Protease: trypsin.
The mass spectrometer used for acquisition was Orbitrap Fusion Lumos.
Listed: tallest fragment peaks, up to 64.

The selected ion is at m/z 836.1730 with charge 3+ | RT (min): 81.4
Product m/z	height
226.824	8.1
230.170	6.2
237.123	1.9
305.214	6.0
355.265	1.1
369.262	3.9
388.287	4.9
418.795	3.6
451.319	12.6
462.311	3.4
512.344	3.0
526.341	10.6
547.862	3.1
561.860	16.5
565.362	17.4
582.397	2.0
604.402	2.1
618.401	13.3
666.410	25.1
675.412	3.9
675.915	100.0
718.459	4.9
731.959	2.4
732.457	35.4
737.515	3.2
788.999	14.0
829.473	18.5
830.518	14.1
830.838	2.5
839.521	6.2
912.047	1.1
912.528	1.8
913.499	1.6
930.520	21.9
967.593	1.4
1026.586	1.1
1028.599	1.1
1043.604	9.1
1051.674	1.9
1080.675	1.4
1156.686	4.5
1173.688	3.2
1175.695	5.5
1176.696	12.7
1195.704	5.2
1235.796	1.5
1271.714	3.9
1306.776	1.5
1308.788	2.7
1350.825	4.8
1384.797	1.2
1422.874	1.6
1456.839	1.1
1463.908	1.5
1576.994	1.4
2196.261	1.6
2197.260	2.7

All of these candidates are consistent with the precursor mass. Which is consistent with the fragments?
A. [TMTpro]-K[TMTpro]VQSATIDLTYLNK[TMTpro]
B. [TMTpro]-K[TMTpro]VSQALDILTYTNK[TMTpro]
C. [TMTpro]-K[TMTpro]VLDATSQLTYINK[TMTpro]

B; [TMTpro]-K[TMTpro]VSQALDILTYTNK[TMTpro]. The b and y ion matches total 10 for A, 26 for B and 6 for C.

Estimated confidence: 99%
Peak labels:
305.214	intact tag
369.262	b1++
418.795	b2++
451.319	y1
462.311	b3++
526.341	b4++
561.860	b5++
565.362	y2
618.401	b6++
666.410	y3
675.915	b7++
732.457	b8++
737.515	b1
788.999	b9++
829.473	y4
830.518	b10-H2O++
839.521	b10++
912.047	b11-H2O++
913.499	y5-NH3
930.520	y5
1026.586	y6-NH3
1028.599	b13++
1043.604	y6
1051.674	b4
1156.686	y7
1235.796	b6
1271.714	y8
1350.825	b7
1384.797	y9
1463.908	b8
1576.994	b9